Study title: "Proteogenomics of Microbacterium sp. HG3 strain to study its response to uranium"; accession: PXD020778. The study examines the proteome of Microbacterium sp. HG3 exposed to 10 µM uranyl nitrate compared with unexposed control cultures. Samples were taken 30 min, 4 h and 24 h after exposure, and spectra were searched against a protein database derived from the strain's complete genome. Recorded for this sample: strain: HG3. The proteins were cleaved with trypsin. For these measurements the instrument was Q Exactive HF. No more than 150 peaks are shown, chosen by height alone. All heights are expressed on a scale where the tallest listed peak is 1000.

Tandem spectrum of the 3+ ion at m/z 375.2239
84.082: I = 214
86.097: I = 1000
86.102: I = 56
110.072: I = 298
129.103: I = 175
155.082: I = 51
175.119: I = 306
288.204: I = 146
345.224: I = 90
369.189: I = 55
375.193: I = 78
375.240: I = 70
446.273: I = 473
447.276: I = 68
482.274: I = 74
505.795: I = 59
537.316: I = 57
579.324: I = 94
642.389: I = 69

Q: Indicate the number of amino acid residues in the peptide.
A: Residue count: 10.

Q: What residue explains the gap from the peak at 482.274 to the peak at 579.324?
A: The step is 97.050; proline (P) has residue mass 97.053 and matches it.

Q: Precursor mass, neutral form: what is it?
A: Applying (m/z − 1.00728) × 3 yields 1122.650 Da.

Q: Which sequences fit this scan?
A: IPRDPVTAVR
Reliability: high, 99%

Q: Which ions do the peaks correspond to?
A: 175.119 [y1], 345.224 [y3], 446.273 [y4], 642.389 [y6], 505.795 [y9++], 482.274 [b4], 579.324 [b5], 369.189 [PRD internal], 86.097 [L/I immonium], 447.276 [y4 iso1]

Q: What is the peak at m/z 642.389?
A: m/z 642.389 represents y6, namely the last 6 residues (PVTAVR), charge 1+.

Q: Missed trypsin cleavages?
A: The peptide has 1, after R3.